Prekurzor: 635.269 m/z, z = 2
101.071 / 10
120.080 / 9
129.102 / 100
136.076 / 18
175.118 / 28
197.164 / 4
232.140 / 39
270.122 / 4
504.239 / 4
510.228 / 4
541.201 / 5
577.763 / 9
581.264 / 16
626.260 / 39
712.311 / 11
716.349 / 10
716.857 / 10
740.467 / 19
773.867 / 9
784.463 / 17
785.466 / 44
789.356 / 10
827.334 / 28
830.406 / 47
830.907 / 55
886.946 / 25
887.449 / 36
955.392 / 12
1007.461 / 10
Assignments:
mz,ion
175.118,y1 +R
232.140,y2 +G
510.228,y4 +YN[Deamidated]
581.264,y5 +A
712.311,y6 +M
827.334,y7 +D
955.392,y8 +Q
541.201,b4-17
101.071,a1
626.260,p-18^2+
136.076,imm(Y)
Best candidate: QWQDMAYN[Deamidated]GR
Confidence: very high, 99%
Close rivals: none
PTMs: deamidation on N8; Formula: C54H76N16O18S; Theoretical neutral mass: 1268.5244 Da; Explained intensity: 33%; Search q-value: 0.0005; Protein's organism: Pseudomonas putida

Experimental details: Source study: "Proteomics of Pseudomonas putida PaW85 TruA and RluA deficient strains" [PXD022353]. Organism: Pseudomonas putida KT2440. Sample details: strain: PaW85 (KT2440 isogenic); material: whole cells; genotype: rluA deletion; medium: M9 glucose + casamino acids; time: mid-log phase. Peptides were generated by digestion with trypsin. Source instrument: LTQ Orbitrap XL.